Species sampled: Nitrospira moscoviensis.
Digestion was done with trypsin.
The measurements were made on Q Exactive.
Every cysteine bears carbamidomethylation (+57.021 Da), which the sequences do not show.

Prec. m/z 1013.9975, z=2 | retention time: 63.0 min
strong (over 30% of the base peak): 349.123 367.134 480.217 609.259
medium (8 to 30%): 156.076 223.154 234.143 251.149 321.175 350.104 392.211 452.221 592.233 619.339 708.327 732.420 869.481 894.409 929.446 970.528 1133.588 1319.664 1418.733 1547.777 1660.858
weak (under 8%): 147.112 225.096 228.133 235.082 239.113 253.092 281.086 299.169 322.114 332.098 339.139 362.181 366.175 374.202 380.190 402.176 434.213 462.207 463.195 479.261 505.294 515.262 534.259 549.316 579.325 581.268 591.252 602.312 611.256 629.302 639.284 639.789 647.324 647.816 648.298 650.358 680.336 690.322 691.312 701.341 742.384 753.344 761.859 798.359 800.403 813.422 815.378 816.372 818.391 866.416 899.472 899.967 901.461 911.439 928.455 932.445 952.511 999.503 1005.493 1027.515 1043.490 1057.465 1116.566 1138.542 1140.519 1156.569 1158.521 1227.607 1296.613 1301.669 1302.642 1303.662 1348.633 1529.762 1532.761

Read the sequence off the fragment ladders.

Precursor m/z 1013.9975, charge 2+, neutral mass 2025.980 Da.

y-ion series, C-terminus onward, starting at 19.018 (water plus a proton):
y1 147.112: +128.094 = K
y2 234.143: +87.031 = S
y3 321.175: +87.032 = S
y4 392.211: +71.036 = A
y5 505.294: +113.083 = L/I
y6 619.339: +114.045 = N
y7 732.420: +113.081 = L/I
y8 869.481: +137.061 = H
y9 970.528: +101.047 = T
y10 1133.588: +163.060 = Y
y11 1319.664: +186.076 = W
y12 1418.733: +99.069 = V
y13 1547.777: +129.044 = E
y14 1660.858: +113.081 = L/I
Whole peptide (MH+) minus the last y ion: 366.13 = an unread stretch

b ions: N-terminus first, starting mass one proton (1.007):
b? 367.134: +366.127 = an unread stretch
b? 480.217: +113.083 = L/I
b? 609.259: +129.042 = E
b? 708.327: +99.068 = V
b? 894.409: +186.082 = W
b? 1057.465: +163.056 = Y
b? 1158.521: +101.056 = T

Result: <366.127>LEVWYTHLNLASSK, incomplete where a mass is shown. Any L could be I.

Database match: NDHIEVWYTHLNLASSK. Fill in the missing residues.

366.127 Da is NDH, whose residues add up to 366.129.
Its calculated mass is 2025.991 Da, and the precursor gives 2025.980.

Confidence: confident, 99%
Interpreted peaks: y1 147.112, internal-HI-CO 223.154, internal-DH-CO 225.096, internal-LN 228.133, y2 234.143, internal-TH 239.113, internal-HI 251.149, internal-DH 253.092, internal-NLA 299.169, y3 321.175, a3 339.139, b3-H2O 349.123, b3-NH3 350.104, internal-HIE-H2O 362.181, internal-DHI 366.175, b3 367.134, y4-H2O 374.202, internal-HIE 380.190, y4 392.211, internal-YTH 402.176, a4 452.221, b4-H2O 462.207, b4-NH3 463.195, internal-HIEV 479.261, b4 480.217, y5 505.294, internal-YTHL 515.262, a5 581.268, b5-H2O 591.252, b5-NH3 592.233, y6-NH3 602.312, b5 609.259, y6 619.339, b10-H2O++ 639.284, b10-H2O++ isotope 639.789, a6 680.336, b6-H2O 690.322, b6 708.327, y7 732.420, b12-NH3++ 753.344, b12++ 761.859, b13++ 818.391, a7 866.416, y8 869.481, b7 894.409, y9-H2O 952.511, y9 970.528, precursor-NH3++ 1005.493, b8 1057.465, y10-NH3 1116.566, y10 1133.588, b9 1158.521, y11-NH3 1302.642, y11 1319.664, y12 1418.733, y13-H2O 1529.762, y13 1547.777, y14 1660.858